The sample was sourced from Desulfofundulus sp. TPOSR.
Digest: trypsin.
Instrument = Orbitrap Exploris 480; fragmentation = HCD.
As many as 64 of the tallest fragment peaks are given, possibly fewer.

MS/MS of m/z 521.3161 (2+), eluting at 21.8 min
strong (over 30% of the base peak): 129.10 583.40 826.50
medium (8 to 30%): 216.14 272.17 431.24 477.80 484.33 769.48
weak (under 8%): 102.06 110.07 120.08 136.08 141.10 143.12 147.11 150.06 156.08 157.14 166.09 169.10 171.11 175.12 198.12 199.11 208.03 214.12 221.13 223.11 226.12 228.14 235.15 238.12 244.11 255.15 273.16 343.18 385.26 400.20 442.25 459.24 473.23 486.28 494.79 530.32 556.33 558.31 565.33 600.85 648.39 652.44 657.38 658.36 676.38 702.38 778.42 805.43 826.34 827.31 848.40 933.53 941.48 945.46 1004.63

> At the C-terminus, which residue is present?
Arginine (R)

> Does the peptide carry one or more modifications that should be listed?
No, there is none to report.

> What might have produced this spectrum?
SKGWVVIPR
Reliability: 99%
Not ruled out: nothing close

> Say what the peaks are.
175.12 [y1] | 198.12 [b2-18] | 199.11 [b2-17] | 216.14 [b2] | 244.11 [int. GW] | 255.15 [b3-18] | 272.17 [y2] | 273.16 [b3] | 343.18 [int. GWV] | 385.26 [y3] | 431.24 [a4] | 442.25 [int. GWVV] | 459.24 [b4] | 477.80 [y8^2] | 484.33 [y4] | 530.32 [a5] | 558.31 [b5] | 583.40 [y5] | 657.38 [b6] | 769.48 [y6] | 826.50 [y7]

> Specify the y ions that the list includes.
y1, y2, y3, y4, y5, y6, y7 and y8.

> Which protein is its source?
Looped-hinge helix DNA binding domain-containing protein, AbrB family (SAMN02745219_03462, A0A1M6MK53, Desulfofundulus thermosubterraneus), residues 9 to 17.

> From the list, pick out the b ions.
b2, b3, b4, b5 and b6.